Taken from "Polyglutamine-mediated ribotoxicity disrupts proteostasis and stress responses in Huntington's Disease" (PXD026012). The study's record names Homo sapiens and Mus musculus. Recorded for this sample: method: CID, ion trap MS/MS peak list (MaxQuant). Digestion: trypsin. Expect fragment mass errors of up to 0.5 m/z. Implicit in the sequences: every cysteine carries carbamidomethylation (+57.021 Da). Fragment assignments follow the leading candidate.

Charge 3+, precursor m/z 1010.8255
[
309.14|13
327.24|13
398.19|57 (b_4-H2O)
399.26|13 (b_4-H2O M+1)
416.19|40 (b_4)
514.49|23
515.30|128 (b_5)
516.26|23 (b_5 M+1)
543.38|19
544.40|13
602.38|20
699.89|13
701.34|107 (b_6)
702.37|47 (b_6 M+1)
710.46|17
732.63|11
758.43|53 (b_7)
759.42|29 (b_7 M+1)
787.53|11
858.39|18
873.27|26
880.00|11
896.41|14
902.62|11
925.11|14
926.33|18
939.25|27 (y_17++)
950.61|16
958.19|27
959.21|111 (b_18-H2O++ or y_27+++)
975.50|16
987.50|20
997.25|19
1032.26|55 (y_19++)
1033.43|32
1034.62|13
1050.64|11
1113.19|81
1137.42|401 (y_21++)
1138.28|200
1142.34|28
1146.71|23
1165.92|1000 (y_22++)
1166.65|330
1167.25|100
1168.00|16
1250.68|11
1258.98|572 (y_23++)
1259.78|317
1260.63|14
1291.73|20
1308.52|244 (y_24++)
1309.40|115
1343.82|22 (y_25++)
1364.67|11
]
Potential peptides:
* (carb)-ITSAVWGPLGECIIAGHESGELNQYSAK (tentative, 40%)